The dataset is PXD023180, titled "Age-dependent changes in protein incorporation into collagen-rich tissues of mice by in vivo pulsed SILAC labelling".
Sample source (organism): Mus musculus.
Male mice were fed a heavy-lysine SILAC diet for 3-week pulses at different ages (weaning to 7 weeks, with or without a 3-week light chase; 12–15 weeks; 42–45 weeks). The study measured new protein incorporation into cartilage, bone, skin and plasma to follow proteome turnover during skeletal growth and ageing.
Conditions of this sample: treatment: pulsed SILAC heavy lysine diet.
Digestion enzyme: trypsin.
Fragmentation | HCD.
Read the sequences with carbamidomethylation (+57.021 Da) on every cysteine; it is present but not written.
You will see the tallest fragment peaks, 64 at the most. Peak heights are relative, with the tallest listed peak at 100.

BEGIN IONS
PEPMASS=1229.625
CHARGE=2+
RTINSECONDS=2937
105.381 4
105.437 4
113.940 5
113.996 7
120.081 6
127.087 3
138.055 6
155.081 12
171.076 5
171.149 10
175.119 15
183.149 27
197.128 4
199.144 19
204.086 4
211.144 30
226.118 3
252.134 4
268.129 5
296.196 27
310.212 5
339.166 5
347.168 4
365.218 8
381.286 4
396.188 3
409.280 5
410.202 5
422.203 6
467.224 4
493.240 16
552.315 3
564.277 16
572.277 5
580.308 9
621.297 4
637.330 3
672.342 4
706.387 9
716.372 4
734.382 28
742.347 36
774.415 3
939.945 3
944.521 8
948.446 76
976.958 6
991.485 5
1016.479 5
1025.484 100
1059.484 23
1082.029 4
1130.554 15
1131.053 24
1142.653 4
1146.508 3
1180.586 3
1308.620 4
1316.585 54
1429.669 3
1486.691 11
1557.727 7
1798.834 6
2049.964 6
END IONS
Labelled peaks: 175.119: y1 | 347.168: y3 | 572.277: y5 | 742.347: y7 | 1059.484: y10 | 1146.508: y11 | 1316.585: y13 | 1429.669: y14 | 1486.691: y15 | 1557.727: y16 | 1798.834: y19 | 948.446: y20^2+ | 976.958: y21^2+ | 2049.964: y22 | 1025.484: y22^2+ | 1082.029: y23^2+ | 1130.554: y24^2+ | 199.144: b2 | 296.196: b3 | 409.280: b4 | 1142.653: b13 | 1016.479: y22-18^2+ | 171.149: a2 | 381.286: a4 | 127.087: internal-PG-28 | 155.081: internal-PG | 171.076: internal-P(ox)G | 183.149: internal-PL-28 | 197.128: internal-VP | 211.144: internal-PL | 226.118: internal-PQ | 252.134: internal-PGP | 268.129: internal-GPP(ox) | 310.212: internal-VPL | 339.166: internal-PP(ox)GA | 365.218: internal-PLPG | 396.188: internal-P(ox)GPQ | 410.202: internal-PP(ox)GAA | 422.203: internal-PGPP(ox)G | 467.224: internal-PP(ox)GAAG | 493.240: internal-PGPP(ox)GA | 120.081: immonium F | 1131.053: y24^2+ 13C
Putative IDs:
1. VVPLPGPP(ox)GAAGLP(ox)GSP(ox)GFP(ox)GPQGDR - 70%
Neutral mass: 2457.235 Da